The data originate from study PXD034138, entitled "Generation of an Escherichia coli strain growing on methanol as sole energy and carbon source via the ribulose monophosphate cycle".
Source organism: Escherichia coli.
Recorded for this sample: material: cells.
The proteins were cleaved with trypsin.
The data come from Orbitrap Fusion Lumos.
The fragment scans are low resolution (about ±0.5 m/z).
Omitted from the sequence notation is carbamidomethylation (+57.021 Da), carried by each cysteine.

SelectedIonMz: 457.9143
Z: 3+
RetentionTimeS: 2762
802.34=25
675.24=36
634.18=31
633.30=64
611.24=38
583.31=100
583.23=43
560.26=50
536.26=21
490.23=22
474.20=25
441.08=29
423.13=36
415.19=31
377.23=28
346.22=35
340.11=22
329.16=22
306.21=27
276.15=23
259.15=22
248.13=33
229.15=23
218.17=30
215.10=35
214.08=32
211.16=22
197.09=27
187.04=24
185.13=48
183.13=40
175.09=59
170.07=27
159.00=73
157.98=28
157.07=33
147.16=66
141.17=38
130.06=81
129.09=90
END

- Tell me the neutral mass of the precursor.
  Evaluating 3 × (m/z − 1.00728) gives 1370.721 Da.

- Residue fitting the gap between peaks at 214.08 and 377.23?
  Subtraction gives 163.15, which matches the residue mass of tyrosine (Y) (163.06).

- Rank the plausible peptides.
  GRYPHQPLFTR, probability 0.99

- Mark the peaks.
  175.09 (y1); 276.15 (y2); 423.13 (y3); 536.26 (y4); 633.30 (y5); 214.08 (b2); 377.23 (b3); 474.20 (b4); 611.24 (b5); 306.21 (b5²⁺); 157.07 (y1-H2O); 259.15 (y2-NH3); 197.09 (b2-NH3); 634.18 (y5 iso1)